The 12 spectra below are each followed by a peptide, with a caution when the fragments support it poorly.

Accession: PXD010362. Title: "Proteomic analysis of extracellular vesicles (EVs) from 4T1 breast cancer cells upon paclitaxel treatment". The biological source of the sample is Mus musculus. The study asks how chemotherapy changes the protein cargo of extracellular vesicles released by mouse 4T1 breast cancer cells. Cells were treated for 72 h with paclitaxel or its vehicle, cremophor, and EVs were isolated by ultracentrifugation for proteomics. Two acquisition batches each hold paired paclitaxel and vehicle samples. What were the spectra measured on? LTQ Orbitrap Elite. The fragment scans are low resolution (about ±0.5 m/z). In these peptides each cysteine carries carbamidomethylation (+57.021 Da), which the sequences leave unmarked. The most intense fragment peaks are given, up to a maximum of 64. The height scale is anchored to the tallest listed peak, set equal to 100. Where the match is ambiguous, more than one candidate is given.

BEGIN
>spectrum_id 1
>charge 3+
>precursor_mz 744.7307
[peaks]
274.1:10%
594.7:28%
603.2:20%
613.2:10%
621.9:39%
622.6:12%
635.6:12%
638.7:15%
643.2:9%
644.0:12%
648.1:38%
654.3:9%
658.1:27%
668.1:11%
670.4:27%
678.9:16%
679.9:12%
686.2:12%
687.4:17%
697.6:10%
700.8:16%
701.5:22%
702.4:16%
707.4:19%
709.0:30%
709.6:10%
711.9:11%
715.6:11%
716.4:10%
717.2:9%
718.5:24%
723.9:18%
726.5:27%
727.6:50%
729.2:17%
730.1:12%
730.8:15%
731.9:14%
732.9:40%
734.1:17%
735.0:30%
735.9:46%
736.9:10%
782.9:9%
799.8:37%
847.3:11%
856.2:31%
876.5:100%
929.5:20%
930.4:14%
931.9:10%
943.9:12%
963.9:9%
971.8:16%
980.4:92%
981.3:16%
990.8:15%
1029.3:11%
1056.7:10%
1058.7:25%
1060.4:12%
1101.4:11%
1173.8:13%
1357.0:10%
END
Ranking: no reliable match

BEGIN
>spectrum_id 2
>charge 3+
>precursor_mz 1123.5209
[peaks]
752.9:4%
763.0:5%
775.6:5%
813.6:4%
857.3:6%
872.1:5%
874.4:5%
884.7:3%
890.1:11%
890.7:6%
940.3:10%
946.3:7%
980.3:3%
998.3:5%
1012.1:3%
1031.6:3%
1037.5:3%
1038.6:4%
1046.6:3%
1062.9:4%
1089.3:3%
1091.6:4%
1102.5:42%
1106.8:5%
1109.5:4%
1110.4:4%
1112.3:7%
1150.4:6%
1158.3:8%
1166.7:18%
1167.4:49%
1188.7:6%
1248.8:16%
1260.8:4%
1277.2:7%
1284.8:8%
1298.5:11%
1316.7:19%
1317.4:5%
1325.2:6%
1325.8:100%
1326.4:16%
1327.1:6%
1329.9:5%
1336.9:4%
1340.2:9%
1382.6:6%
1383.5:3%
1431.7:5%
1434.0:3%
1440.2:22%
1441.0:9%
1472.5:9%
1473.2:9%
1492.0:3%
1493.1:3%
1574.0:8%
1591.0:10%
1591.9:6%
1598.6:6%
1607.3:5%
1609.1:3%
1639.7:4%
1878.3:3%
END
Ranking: no reliable match

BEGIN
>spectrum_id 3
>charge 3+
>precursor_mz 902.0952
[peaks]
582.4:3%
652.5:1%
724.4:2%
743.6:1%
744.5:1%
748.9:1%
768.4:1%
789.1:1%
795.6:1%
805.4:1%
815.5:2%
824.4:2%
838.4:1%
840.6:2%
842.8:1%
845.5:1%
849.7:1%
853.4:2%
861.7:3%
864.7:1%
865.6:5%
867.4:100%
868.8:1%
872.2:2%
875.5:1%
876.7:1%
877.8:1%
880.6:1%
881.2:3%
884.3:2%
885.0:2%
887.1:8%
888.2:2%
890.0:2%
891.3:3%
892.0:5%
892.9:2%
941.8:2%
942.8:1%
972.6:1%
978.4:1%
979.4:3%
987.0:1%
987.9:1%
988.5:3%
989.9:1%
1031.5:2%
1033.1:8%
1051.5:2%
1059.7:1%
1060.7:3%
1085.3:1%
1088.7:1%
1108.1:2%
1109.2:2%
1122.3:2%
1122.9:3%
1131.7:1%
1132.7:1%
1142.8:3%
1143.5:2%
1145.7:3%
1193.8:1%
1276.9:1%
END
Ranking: no reliable match

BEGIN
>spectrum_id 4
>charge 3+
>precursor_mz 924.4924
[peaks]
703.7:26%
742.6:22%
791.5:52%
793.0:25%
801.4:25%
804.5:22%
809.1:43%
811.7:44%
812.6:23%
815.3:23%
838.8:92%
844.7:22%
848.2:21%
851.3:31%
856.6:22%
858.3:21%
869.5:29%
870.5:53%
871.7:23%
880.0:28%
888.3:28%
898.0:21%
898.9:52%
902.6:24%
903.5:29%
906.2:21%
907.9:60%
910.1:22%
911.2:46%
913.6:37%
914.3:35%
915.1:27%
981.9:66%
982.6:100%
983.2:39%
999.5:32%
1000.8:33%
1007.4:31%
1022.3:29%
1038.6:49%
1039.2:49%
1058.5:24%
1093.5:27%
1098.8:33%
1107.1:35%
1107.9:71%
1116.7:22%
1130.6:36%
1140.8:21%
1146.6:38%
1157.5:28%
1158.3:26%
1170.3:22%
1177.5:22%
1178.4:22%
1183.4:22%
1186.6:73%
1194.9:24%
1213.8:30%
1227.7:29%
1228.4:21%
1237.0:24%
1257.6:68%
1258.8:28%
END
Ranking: no peptide assigned

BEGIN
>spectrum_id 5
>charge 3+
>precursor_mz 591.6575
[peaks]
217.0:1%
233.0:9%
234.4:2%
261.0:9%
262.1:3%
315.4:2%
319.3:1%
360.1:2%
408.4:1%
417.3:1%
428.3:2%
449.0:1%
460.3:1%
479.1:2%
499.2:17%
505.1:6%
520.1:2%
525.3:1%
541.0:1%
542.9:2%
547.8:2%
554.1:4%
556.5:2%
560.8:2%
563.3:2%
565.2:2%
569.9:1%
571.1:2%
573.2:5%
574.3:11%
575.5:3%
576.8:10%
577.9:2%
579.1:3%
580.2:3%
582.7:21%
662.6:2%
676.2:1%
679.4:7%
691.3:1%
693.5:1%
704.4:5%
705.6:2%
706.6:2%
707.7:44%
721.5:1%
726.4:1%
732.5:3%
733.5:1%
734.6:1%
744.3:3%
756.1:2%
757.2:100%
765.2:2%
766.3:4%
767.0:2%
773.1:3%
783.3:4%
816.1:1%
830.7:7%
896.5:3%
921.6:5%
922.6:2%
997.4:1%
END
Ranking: none found

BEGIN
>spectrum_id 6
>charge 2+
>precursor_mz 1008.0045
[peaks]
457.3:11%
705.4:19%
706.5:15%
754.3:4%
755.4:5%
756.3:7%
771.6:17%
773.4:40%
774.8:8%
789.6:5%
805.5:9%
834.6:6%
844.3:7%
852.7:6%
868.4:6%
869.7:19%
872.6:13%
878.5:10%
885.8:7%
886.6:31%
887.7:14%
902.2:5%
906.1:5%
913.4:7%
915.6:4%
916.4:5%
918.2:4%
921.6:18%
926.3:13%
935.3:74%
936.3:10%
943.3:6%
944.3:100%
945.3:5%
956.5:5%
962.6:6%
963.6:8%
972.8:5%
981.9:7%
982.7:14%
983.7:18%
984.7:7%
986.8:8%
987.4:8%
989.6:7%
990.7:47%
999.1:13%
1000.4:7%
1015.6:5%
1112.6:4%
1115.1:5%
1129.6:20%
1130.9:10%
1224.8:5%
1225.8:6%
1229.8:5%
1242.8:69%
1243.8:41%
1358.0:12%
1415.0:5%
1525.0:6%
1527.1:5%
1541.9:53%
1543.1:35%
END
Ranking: {"KGCQPSDIENPRGSQTIK": 0.99}
Calculated monoisotopic mass: 2013.9902 Da | Bonds covered: 8 of 17 | Protein match: Integrin beta-1 (Itgb1, P09055) | Order not fixed by the main ion series: C3-Q4, P5-D7, I8-E9, R12-T16, I17-K18
Marked peaks:
944.3,y17++
935.3,b17++ or y17-H2O++
1242.8,y11
1541.9,y14
1243.8,y11 iso1
773.4,b7
1543.1,y14 iso1
886.6,y8
1129.6,b10 or y10
983.7,y9-NH3
771.6,y14++ or y7-H2O
982.7,y9-H2O
887.7,y8 iso1
999.1,parent-H2O++
457.3,b4-NH3
878.5,b16++
756.3,b7-NH3
984.7,y9-NH3 iso1
1525.0,y14-NH3
1225.8,y11-NH3
868.4,b8-H2O
1015.6,b9
755.4,b7-H2O
1224.8,y11-H2O
789.6,y7
915.6,y16++

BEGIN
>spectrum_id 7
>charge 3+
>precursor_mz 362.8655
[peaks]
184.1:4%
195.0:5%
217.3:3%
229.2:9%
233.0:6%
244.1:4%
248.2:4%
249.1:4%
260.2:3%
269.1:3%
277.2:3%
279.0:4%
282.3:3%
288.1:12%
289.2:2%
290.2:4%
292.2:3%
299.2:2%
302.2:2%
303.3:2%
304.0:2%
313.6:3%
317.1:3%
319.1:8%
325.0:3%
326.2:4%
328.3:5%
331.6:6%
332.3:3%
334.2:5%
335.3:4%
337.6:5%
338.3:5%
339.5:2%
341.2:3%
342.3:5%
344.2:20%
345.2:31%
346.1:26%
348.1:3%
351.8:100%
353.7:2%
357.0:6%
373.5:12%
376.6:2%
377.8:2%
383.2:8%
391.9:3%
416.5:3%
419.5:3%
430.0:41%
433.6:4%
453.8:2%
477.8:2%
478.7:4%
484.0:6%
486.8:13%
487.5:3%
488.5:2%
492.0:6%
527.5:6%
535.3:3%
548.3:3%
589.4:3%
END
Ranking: unassigned

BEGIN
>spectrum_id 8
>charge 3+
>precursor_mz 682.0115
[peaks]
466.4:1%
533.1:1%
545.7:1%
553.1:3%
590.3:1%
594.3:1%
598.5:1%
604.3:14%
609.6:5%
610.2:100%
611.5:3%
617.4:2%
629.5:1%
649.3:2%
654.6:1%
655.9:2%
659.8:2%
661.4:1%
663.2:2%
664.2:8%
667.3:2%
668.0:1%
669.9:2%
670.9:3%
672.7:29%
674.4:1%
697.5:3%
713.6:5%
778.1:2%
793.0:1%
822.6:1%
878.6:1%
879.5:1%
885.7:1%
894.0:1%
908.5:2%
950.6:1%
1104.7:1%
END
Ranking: unidentified

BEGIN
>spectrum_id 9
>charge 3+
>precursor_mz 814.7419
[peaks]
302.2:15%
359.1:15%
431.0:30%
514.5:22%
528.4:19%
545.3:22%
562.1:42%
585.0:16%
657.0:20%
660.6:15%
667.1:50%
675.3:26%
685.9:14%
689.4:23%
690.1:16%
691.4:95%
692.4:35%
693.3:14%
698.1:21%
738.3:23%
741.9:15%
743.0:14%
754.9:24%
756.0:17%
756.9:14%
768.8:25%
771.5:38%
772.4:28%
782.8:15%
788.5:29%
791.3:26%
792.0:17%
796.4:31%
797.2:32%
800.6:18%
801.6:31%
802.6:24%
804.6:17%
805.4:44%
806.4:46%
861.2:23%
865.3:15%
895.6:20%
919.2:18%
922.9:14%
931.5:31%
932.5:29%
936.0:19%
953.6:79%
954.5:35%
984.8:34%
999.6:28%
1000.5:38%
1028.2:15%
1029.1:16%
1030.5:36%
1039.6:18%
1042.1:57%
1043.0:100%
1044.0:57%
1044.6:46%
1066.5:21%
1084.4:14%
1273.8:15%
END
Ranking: {"RRQEEAWVIGSVVACPEDSPR selected as M+1": 0.99}
Calculated monoisotopic mass: 2440.1917 Da | Bonds covered: 7 of 20 | Protein match: Trifunctional purine biosynthetic protein adenosine-3 (Gart, Q64737) | Order not fixed by the main ion series: R1-I9, G10-V12, C15-P16, S19-R21
Marked peaks:
1042.1,b18++
1030.5,y9
984.8,b17++
931.5,y8
791.3,b14++
657.0,b11++ or b17+++
528.4,b8++ or b14+++
585.0,b9++
302.2,y5++
359.1,y3

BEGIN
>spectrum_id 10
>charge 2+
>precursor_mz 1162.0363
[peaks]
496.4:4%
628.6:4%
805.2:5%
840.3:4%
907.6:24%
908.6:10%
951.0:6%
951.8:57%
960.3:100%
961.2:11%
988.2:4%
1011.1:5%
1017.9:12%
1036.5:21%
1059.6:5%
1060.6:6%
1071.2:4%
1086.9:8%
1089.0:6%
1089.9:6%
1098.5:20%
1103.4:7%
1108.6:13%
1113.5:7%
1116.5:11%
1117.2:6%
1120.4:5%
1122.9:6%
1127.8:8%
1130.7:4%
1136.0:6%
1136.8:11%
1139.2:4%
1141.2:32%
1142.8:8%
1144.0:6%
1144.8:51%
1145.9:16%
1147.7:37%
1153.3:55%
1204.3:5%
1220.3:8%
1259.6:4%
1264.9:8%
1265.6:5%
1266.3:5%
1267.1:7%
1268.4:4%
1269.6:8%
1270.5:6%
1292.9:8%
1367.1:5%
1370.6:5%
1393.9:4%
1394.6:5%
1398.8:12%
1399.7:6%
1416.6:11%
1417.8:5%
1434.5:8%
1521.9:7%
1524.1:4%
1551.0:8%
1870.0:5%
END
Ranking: unknown

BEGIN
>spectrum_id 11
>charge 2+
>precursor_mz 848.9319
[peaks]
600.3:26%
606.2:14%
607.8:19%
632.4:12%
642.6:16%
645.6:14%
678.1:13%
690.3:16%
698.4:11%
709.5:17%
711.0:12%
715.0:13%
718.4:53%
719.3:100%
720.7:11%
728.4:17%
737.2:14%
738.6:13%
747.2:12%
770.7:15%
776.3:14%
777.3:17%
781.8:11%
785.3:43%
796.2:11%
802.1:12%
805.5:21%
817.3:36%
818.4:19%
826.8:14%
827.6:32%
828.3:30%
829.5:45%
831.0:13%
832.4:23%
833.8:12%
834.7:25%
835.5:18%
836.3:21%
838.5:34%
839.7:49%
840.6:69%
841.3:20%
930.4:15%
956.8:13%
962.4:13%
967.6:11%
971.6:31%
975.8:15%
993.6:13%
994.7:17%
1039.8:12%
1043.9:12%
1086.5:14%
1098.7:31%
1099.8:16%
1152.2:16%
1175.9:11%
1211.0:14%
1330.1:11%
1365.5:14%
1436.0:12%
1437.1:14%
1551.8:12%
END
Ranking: {"[Acetyl]-TSTSKAKT[Phospho]QPTSLPK": 0.20, "[Acetyl]-TSTSKAKTQPT[Phospho]SLPK": 0.15, "[Acetyl]-T[Phospho]STSKAKTQPTSLPK": 0.15, "[Acetyl]-TSTS[Phospho]KAKTQPTSLPK": 0.15}
The peaks do not settle the modification site.
Marked peaks for the leading candidate:
839.7,parent-H2O++
829.5,b8-H3PO4
600.3,b6-H2O
728.4,b7-H2O or y14-H3PO4++

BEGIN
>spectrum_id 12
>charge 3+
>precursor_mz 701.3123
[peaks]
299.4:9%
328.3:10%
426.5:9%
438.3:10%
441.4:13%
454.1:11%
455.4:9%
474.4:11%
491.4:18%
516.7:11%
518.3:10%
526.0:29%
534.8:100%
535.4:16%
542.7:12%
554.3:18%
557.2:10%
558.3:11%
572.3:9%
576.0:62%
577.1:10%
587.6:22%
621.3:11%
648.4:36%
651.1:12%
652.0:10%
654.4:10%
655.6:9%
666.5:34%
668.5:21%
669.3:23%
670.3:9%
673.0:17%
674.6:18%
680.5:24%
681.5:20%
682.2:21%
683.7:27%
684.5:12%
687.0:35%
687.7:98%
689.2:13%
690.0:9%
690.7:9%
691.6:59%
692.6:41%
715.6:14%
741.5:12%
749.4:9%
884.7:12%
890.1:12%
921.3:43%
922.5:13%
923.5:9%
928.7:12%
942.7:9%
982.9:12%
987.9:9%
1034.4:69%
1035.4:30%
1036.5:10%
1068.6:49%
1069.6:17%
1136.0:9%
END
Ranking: {"HWYCCGGLPTESPHSSVK": 0.99}
Calculated monoisotopic mass: 2100.9146 Da | Bonds covered: 8 of 17 | Protein match: Adhesion G protein-coupled receptor L2 (Adgrl2, Q8JZZ7) | Order not fixed by the main ion series: Y3-C5, P9-E11, H14-K18
Marked peaks:
534.8,y10++
1034.4,b8
1068.6,y10
921.3,b7
648.4,y13++
1035.4,b8 iso1
1069.6,y10 iso1
922.5,b7 iso1
890.1,y16++
982.9,y17++
741.5,y7
654.4,y6
557.2,y5